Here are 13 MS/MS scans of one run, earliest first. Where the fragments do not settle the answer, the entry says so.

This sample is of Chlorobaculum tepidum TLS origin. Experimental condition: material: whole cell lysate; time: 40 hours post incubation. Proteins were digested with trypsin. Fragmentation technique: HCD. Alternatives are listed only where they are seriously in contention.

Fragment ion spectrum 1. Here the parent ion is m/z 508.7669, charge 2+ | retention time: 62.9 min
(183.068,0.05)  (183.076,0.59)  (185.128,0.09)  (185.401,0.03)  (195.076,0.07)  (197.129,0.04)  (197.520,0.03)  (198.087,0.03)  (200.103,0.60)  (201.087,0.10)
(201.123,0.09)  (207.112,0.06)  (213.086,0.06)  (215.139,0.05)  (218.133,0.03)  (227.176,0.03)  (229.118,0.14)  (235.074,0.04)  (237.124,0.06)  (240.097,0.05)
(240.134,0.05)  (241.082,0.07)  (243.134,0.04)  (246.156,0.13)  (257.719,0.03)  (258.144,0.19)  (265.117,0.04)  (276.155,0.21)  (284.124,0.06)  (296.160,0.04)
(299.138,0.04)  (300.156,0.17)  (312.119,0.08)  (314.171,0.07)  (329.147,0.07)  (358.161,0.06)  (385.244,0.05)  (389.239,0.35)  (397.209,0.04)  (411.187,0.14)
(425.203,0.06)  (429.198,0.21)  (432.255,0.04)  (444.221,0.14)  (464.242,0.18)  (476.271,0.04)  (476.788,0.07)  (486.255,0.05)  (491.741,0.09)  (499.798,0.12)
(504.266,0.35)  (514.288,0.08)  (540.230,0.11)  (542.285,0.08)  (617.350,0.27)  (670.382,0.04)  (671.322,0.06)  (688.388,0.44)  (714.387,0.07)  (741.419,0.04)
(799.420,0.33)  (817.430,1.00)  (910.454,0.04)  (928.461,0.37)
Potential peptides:
- AQEALDLEK (99%)
Error: +0.6 ppm; Share of listed intensity explained: 73%; Bonds covered: 6 of 8; Source protein: Signal recognition particle protein (ffh, Q8KD87); Protein positions: 306-314; Measured neutral mass: 1015.519 Da
Identified fragments: 183.076: b2-NH3; 185.128: int AL; 200.103: b2; 201.087: int EA; 201.123: int LD-CO; 215.139: int LE-CO; 229.118: int LD; 243.134: int LE; 258.144: y2-H2O; 276.155: y2; 296.160: int EAL-H2O; 300.156: int ALD; 312.119: b3-NH3; 314.171: int EAL; 329.147: b3; 358.161: int DLE; 389.239: y3; 429.198: int EALD; 464.242: y8-H2O++; 486.255: y4-H2O; 504.266: y4; 617.350: y5; 670.382: y6-H2O; 688.388: y6; 799.420: y7-H2O; 817.430: y7; 928.461: y8-NH3

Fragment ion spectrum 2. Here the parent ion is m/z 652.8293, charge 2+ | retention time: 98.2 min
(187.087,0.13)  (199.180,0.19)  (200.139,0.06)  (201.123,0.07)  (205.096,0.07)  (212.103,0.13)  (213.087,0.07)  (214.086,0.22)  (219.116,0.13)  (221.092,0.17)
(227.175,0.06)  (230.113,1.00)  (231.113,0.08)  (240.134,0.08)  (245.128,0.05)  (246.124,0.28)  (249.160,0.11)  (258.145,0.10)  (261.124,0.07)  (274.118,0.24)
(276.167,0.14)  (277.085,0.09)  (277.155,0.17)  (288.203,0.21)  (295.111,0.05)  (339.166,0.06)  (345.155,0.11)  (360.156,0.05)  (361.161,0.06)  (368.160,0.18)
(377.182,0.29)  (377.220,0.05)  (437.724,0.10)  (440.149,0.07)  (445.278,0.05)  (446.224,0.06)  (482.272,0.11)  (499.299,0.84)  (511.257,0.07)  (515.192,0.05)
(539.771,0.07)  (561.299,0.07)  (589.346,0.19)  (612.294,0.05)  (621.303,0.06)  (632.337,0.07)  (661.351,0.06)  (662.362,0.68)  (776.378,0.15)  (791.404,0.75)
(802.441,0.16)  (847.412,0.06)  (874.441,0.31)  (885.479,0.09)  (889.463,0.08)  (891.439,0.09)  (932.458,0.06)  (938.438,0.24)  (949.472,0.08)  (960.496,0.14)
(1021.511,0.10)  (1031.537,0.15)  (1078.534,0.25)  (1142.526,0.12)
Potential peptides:
- SWAALDSEGLQK (90%)
Error: +2.5 ppm; Share of listed intensity explained: 13%; Bonds covered: 6 of 11; Source protein: Oxidoreductase, FAD-binding (CT0565, Q8KEW7); Protein positions: 332-343; Measured neutral mass: 1303.644 Da
Identified fragments: 246.124: a2; 258.145: y2-NH3; 274.118: b2; 345.155: b3; 445.278: y4; 661.351: y6; 776.378: y7; 889.463: y8; 960.496: y9; 1031.537: y10
Probable second peptide in the scan: YGFM[+15.9949]EYPNIR, 2+, precursor 653.30. Ions: 221.092: b2; 288.203: y2; 368.160: b3; 499.299: y4; 515.192: b4; 662.362: y5; 791.404: y6; 938.438: y7; 1142.526: y9

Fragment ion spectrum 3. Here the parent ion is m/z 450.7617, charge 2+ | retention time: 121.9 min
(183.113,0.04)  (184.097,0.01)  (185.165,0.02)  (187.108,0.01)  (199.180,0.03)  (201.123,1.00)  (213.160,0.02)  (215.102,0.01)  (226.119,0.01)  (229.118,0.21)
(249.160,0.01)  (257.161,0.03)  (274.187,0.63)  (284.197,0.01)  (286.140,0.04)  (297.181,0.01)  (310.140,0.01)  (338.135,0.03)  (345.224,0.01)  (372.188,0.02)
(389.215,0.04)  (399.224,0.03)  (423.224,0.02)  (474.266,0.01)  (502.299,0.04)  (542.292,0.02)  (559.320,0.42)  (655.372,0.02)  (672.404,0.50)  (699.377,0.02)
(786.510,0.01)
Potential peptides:
- DILGLDVR (99%)
Error: +1.3 ppm; Share of listed intensity explained: 92%; Bonds covered: 5 of 7; Source protein: Cell division protein FtsA (ftsA, Q8KGD7); Protein positions: 349-356; Measured neutral mass: 899.509 Da
Identified fragments: 187.108: int DV-CO; 201.123: a2; 215.102: int DV; 229.118: b2; 257.161: y2-NH3; 274.187: y2; 284.197: int ILG; 286.140: int GLD; 372.188: y3-NH3; 389.215: y3; 399.224: b4; 502.299: y4; 542.292: y5-NH3; 559.320: y5; 655.372: y6-NH3; 672.404: y6

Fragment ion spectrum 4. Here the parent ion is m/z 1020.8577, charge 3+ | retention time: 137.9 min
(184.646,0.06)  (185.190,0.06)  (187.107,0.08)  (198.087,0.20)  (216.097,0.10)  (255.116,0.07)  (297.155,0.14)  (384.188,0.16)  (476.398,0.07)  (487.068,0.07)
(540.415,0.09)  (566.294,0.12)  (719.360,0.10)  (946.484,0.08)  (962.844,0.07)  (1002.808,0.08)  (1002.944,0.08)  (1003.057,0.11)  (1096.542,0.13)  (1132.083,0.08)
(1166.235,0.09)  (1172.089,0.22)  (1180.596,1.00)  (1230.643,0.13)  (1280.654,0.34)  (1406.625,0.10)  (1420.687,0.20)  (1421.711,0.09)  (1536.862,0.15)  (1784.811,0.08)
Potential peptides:
- SVNTVTVPAWNNAGVLPPIRPNASGNSGDR (60%)
- anything else (40%)
Measured neutral mass: 3059.551 Da
Identified fragments: 187.107: b2; 198.087: int NT-H2O; 216.097: int NT; 384.188: b4-H2O; 719.360: y14++; 946.484: y19++; 1096.542: y21++; 1132.083: y22++; 1172.089: y23-NH3++; 1180.596: y23++; 1280.654: y25++; 1420.687: y14-NH3

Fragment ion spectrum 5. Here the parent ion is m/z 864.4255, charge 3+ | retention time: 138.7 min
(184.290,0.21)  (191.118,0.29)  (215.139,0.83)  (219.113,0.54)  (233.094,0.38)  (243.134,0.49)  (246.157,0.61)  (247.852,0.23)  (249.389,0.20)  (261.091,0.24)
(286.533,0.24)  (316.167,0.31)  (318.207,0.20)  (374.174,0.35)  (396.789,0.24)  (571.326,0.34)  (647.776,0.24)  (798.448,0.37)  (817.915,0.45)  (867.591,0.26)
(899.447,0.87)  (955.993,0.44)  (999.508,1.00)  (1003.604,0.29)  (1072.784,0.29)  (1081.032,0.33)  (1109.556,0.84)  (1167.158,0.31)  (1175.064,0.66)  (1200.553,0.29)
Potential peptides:
- LEMGYSLYGHEIERDVNPLEAR (90%)
Error: +2.3 ppm; Share of listed intensity explained: 66%; Bonds covered: 9 of 21; Source protein: Aminomethyltransferase (gcvT, Q8KBJ9); Protein positions: 234-255; Measured neutral mass: 2590.255 Da
Identified fragments: 215.139: a2; 233.094: int EM-CO; 243.134: b2; 246.157: y2; 261.091: int EM; 374.174: b3; 798.448: y7; 817.915: y14++; 899.447: y15++; 955.993: y16++; 999.508: y17++; 1081.032: y18++; 1109.556: y19++; 1175.064: y20++; 1200.553: b21-NH3++

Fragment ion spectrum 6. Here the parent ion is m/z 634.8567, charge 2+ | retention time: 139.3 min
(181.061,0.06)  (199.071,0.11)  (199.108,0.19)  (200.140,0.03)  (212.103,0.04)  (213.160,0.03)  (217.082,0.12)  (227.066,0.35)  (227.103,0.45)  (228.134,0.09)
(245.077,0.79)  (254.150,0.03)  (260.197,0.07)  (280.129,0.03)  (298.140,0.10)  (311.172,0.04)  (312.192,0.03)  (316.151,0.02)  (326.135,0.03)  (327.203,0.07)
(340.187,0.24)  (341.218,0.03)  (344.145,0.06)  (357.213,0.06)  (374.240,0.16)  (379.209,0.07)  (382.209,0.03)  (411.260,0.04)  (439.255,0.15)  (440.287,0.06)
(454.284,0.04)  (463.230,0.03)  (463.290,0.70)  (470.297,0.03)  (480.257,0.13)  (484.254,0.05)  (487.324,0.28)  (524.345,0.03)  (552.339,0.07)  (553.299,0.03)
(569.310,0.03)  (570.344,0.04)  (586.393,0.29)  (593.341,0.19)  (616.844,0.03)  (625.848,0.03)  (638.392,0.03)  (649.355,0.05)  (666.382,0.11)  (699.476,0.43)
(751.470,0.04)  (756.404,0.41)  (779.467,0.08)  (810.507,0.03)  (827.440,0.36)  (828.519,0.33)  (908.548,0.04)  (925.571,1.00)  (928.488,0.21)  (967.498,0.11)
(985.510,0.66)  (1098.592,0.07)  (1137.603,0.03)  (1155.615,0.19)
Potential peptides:
- LGLGTAYLTGFR (99%)
Error: +5.0 ppm; Share of listed intensity explained: 27%; Bonds covered: 9 of 11; Source protein: Dolichol-phosphate mannosyltransferase (CT2018, Q8KAY2); Protein positions: 70-81; Measured neutral mass: 1267.699 Da
Identified fragments: 228.134: int GLG; 341.218: b4; 379.209: y3; 463.230: y4-NH3; 480.257: y4; 484.254: y9-H2O++; 569.310: y11-H2O++; 593.341: y5; 625.848: prec-H2O++; 756.404: y6; 827.440: y7; 928.488: y8; 967.498: y9-H2O; 985.510: y9; 1098.592: y10; 1137.603: y11-H2O; 1155.615: y11
Probable second peptide in the scan: EDVPEIVLNLK, 2+, precursor 634.86. Ions: 245.077: b2; 260.197: y2; 344.145: b3; 374.240: y3; 487.324: y4; 586.393: y5; 699.476: y6; 828.519: y7; 925.571: y8

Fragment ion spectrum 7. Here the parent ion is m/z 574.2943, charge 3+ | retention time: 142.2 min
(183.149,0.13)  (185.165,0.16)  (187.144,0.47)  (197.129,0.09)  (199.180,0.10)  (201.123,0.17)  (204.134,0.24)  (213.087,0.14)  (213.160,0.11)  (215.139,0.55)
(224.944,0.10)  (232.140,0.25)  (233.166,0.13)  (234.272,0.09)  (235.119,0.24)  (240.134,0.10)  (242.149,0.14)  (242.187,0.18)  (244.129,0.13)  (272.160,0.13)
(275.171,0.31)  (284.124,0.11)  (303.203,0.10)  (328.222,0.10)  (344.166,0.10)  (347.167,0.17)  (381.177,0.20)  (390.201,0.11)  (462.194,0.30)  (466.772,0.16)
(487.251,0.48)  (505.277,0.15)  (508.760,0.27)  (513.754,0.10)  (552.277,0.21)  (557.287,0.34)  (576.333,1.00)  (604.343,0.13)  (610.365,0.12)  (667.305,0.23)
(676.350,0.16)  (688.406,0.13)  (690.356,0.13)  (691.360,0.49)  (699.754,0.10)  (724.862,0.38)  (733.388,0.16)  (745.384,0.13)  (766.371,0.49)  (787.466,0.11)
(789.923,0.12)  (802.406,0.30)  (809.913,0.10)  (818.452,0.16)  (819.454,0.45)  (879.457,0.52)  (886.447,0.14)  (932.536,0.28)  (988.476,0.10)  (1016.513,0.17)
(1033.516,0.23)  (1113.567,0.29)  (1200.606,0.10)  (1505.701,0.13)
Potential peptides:
- KGFTAVEWGGILDDGR (90%)
Error: +1.8 ppm; Share of listed intensity explained: 14%; Bonds covered: 9 of 15; Source protein: Uncharacterized protein (CT1900, Q8KB89); Protein positions: 360-375; Measured neutral mass: 1719.861 Da
Identified fragments: 232.140: y2; 347.167: y3; 462.194: y4; 505.277: b5; 604.343: b6; 733.388: b7; 745.384: y7; 802.406: y8; 988.476: y9; 1033.516: b10
Probable second peptide in the scan: TGLFTSPHLVDFTER, 3+, precursor 573.96. Ions: 272.160: b3; 552.277: y4; 667.305: y5; 766.371: y6; 879.457: y7; 1016.513: y8; 1113.567: y9; 1200.606: y10

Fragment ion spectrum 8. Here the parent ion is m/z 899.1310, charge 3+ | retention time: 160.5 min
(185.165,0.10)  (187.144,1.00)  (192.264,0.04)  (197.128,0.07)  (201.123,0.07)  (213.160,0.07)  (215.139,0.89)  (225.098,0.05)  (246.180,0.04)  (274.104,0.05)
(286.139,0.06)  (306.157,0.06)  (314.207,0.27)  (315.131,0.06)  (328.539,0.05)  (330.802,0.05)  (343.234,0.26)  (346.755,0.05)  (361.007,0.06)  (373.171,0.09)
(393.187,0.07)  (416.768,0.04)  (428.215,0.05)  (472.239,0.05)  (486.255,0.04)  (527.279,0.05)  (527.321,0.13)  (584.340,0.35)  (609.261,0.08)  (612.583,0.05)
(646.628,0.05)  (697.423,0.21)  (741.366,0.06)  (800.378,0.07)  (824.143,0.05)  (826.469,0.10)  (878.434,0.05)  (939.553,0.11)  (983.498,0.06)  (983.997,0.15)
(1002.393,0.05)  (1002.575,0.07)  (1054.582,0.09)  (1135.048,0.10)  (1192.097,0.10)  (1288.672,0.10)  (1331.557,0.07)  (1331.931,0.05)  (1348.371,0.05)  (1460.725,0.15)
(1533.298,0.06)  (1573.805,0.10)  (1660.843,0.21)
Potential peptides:
- TLVISTDPAHSLGDSFDIELGPSPVK (99%)
Error: -1.5 ppm; Share of listed intensity explained: 75%; Bonds covered: 16 of 25; Source protein: arsenite-transporting ATPase (CT0116, Q8KG52); Protein positions: 32-57; Measured neutral mass: 2694.371 Da
Identified fragments: 185.165: int LV-CO; 187.144: a2; 197.128: b2-H2O; 201.123: int IS; 213.160: int LV; 215.139: b2; 225.098: int HS; 246.180: y2; 286.139: int LGD; 306.157: int PAH; 314.207: b3; 343.234: y3; 373.171: int SLGD; 393.187: int PAHS; 527.321: y5; 584.340: y6; 697.423: y7; 826.469: y8; 939.553: y9; 983.498: y19++; 1054.582: y10; 1135.048: y22++; 1288.672: y12; 1460.725: y14; 1573.805: y15; 1660.843: y16

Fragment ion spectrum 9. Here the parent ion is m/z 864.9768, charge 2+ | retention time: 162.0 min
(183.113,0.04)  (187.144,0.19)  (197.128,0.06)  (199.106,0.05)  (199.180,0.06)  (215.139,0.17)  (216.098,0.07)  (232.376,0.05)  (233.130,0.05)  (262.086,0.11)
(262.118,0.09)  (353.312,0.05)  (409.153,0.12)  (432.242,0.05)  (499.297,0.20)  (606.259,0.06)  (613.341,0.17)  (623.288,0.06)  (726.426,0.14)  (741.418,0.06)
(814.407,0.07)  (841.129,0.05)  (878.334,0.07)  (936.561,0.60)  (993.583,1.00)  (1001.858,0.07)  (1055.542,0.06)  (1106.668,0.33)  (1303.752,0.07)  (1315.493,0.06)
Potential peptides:
- TIFNM[+15.9949]LGPIINPAGVR (90%)
Error: -0.1 ppm; Share of listed intensity explained: 80%; Bonds covered: 7 of 15; Source protein: Anthranilate phosphoribosyltransferase (trpD, Q8KC17); Protein positions: 173-188; Measured neutral mass: 1727.939 Da
Identified fragments: 187.144: a2; 197.128: b2-H2O; 215.139: b2; 262.086: int NM[+15.9949]; 262.118: int FN; 409.153: int FNM[+15.9949]; 499.297: y5; 606.259: b5-NH3; 613.341: y6; 623.288: b5; 726.426: y7; 936.561: y9; 993.583: y10; 1106.668: y11; 1303.752: y13-CH4SO

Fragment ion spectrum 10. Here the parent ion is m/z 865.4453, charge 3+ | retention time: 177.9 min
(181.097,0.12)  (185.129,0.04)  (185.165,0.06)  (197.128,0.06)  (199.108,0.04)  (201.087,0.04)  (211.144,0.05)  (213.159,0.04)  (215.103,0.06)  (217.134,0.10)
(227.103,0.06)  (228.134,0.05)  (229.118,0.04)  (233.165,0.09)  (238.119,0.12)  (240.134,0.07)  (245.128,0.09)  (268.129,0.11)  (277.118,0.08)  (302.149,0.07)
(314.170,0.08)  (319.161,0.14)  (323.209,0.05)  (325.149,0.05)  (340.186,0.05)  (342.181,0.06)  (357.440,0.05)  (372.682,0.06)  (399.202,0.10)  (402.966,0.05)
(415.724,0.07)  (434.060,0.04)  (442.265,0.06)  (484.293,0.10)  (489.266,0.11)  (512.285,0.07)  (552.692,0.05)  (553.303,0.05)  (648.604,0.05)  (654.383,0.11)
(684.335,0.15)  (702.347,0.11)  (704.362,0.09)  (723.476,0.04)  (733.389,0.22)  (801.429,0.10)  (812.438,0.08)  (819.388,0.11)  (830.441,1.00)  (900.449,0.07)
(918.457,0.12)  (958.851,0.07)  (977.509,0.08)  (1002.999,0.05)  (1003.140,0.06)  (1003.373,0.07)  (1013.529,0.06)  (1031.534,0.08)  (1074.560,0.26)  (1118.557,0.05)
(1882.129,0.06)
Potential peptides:
- EAFEKVDVIFGPTSPFPPFGIGDK (90%)
Error: +1.4 ppm; Share of listed intensity explained: 63%; Bonds covered: 11 of 23; Source protein: Glutamyl-tRNA(Gln) amidotransferase subunit A (gatA, Q8KFQ4); Protein positions: 389-412; Measured neutral mass: 2593.314 Da
Identified fragments: 181.097: int PT-H2O; 185.165: int VI-CO; 199.108: int PT; 201.087: b2; 213.159: int VI; 215.103: int VD; 217.134: int PF-CO; 228.134: int GIG; 245.128: int PF; 277.118: int FE; 302.149: int FGP; 314.170: int VDV; 319.161: y3; 342.181: int PFP; 399.202: int PPFG; 415.724: y8++; 442.265: int KVDV; 489.266: y5; 512.285: int PPFGI; 704.362: b6; 733.389: y7; 812.438: y8-H2O; 819.388: b7; 830.441: y8; 900.449: b8-H2O; 918.457: b8; 977.509: y9; 1013.529: b9-H2O; 1031.534: b9; 1074.560: y10

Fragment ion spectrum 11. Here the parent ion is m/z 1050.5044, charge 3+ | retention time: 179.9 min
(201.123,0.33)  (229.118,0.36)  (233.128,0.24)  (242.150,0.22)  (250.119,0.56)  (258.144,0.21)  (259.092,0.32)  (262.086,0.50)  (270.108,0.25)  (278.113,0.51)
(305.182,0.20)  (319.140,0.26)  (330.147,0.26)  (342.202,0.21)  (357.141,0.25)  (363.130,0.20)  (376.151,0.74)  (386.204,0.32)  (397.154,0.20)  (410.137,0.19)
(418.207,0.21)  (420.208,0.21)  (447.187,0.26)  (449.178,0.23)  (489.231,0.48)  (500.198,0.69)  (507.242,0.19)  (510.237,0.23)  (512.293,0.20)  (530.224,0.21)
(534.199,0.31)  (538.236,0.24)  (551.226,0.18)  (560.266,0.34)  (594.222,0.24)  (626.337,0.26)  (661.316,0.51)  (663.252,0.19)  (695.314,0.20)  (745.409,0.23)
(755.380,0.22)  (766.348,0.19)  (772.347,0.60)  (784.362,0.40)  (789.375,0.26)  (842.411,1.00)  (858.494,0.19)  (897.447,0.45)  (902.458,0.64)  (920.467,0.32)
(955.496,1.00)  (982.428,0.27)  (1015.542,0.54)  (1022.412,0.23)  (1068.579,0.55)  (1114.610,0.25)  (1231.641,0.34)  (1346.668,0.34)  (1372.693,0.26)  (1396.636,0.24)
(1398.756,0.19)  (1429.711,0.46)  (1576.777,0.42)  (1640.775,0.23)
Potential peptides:
- LPDGSWQLPSAEDIFM[+15.9949]DYLLSENHSIR (90%)
Error: +3.2 ppm; Share of listed intensity explained: 36%; Bonds covered: 12 of 26; Source protein: Uncharacterized protein (CT0398, Q8KFC9); Protein positions: 386-412; Measured neutral mass: 3148.491 Da
Identified fragments: 270.108: int PDG; 357.141: int PDGS; 410.137: int FM[+15.9949]D; 500.198: int PSAED; 512.293: y4; 626.337: y5; 755.380: y6; 766.348: b7-H2O; 784.362: b7; 842.411: y7; 897.447: b8; 955.496: y8; 1068.579: y9; 1231.641: y10; 1346.668: y11; 1396.636: b13; 1429.711: y12-CH4SO; 1576.777: y13-CH4SO; 1640.775: y13

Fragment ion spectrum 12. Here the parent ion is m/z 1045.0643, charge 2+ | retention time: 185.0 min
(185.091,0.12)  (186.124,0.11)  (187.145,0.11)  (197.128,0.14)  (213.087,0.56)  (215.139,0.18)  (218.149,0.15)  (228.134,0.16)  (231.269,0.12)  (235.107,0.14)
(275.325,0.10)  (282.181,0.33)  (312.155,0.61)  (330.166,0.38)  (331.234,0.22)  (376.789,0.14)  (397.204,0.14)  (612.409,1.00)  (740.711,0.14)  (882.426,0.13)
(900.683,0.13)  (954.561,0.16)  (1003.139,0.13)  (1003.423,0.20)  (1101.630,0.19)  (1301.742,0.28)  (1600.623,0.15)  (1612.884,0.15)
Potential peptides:
- LTDFPDVSLFNLDPALLAK (99%)
Error: -0.1 ppm; Share of listed intensity explained: 75%; Bonds covered: 9 of 18; Source protein: DUF4438 domain-containing protein (CT1979, Q8KB19); Protein positions: 157-175; Measured neutral mass: 2088.114 Da
Identified fragments: 185.091: int PD-CO; 187.145: a2; 197.128: b2-H2O; 213.087: int PD; 215.139: b2; 218.149: y2; 228.134: int NL; 282.181: int PAL; 312.155: b3-H2O; 330.166: b3; 331.234: y3; 612.409: y6; 954.561: y9; 1101.630: y10; 1301.742: y12; 1612.884: y15

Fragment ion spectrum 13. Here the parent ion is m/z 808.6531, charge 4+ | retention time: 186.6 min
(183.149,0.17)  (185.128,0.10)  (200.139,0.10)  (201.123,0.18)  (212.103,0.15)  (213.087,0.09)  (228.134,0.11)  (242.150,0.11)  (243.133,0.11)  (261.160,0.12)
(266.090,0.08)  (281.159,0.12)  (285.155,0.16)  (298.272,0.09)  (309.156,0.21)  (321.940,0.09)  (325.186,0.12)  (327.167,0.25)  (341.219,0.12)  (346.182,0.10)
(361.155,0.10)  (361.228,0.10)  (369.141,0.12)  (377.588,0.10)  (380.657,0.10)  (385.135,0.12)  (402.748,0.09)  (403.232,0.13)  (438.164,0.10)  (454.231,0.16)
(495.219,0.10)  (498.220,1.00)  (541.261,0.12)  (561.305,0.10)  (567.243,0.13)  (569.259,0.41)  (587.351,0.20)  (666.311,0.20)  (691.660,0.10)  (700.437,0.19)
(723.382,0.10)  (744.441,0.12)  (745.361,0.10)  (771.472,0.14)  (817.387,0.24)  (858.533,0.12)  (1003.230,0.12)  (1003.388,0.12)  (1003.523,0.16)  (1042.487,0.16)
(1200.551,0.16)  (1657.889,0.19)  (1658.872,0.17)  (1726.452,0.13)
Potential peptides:
- FDRPSVDVPDFEGLHSVADFTEALALLDR (60%)
- anything else (40%)
Measured neutral mass: 3230.583 Da
Identified fragments: 403.232: y3; 587.351: y5; 700.437: y6; 771.472: y7; 817.387: b7; 1042.487: b19++